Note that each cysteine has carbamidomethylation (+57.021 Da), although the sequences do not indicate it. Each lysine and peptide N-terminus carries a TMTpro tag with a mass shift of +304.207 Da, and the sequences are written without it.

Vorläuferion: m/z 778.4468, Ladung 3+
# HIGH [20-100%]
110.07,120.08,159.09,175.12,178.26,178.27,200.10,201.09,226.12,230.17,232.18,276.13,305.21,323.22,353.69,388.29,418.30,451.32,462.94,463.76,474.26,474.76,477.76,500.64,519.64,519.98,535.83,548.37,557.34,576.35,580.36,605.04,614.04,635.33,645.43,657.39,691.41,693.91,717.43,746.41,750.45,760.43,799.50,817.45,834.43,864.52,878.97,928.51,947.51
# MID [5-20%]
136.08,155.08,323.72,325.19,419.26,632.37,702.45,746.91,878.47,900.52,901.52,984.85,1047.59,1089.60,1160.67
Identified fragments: y8 at 834.43, y9 at 947.51, b1 at 419.26, b3 at 632.37, b5 at 760.43, b6 at 817.45, b7++ at 477.76, b8++ at 693.91, b9++ at 750.45, y2-H2O at 200.10, y2-NH3 at 201.09, immonium H at 110.07, immonium F at 120.08, intact tag at 305.21
Possible identities: {"NVNAGGHKLGLGLEFQA": "90%"}
Mods: only the fixed ones
Molecular formula: C92[13C]14H171N25[15N]4O29
Monoisotopic mass: 2332.3149 Da
Intensity explained: 23%
Bond coverage: 7 of 16
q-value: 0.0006
Source protein: Non-selective voltage-gated ion channel VDAC1 (Vdac1, Q60932)
Position in protein: 280-296
Taxon: Mus musculus
Neutral mass: 2332.319 Da
Residues whose order the peaks leave open: V2-N3, A4-G5, G10-A17
Apparently also in the isolation window: SQDAQLVLLNM(ox)PGPPK (3+, m/z 778.11): y1 at 451.32, y2 at 548.37, b3 at 635.33, y3 at 645.43, y4 at 702.45, y5 at 799.50

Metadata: Source organism: Mus musculus. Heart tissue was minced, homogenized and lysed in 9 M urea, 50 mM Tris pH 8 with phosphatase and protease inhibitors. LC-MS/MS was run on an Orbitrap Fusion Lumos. Sample conditions: material: heart. Cleavage enzyme: trypsin. Acquisition: HCD on Orbitrap Fusion Lumos.